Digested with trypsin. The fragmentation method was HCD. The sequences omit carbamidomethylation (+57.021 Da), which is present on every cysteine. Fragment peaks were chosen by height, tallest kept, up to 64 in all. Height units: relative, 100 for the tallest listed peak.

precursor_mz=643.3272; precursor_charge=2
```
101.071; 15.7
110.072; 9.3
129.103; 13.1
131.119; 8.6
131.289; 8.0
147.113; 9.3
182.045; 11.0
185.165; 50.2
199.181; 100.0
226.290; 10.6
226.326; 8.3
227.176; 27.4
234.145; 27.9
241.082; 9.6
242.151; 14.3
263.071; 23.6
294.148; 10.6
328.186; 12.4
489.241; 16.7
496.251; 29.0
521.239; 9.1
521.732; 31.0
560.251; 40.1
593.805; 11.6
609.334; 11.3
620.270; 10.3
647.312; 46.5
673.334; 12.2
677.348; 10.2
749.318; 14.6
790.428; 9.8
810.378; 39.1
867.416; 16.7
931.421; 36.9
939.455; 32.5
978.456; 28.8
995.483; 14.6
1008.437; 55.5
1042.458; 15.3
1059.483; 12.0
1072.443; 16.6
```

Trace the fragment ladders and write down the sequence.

Given a precursor m/z of 643.3272 and a charge of 2+, the neutral mass equals 1284.640 Da.

The y series is read from the C-terminus and starts from water plus a proton (19.018):
y1 147.113: +128.095 = K
y2 294.148: +147.035 = M(+15.99)
y4 560.251: +266.103 = perhaps E + H (order unknown)
y5 673.334: +113.083 = L/I
y7 931.421: +258.087 = tentatively E + E
y8 1059.483: +128.062 = Q
Last y ion to whole peptide (MH+): 226.16 = tentatively L/I + L/I

These steps get as far as {226.16}Q{258.087}L{266.103}M(+15.99)K, leaving the gaps open. I and L are not distinguished.

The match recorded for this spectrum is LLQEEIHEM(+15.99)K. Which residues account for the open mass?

226.16 = LL (calculated 226.168)
258.087 = EE (calculated 258.085)
266.103 = HE (calculated 266.102)
Its calculated mass is 1284.638 Da, and the precursor gives 1284.640.

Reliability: very strong, 99%
Ion assignments: 101.07 [imm. Q]; 110.07 [imm. H]; 129.10 [y1-H2O]; 147.11 [y1]; 199.18 [a2]; 227.18 [b2]; 294.15 [y2]; 496.25 [y4-CH4SO]; 521.24 [y8-H2O++]; 521.73 [y8-NH3++]; 560.25 [y4]; 609.33 [y5-CH4SO]; 673.33 [y5]; 867.42 [y7-CH4SO]; 931.42 [y7]; 995.48 [y8-CH4SO]; 1042.46 [y8-NH3]; 1059.48 [y8]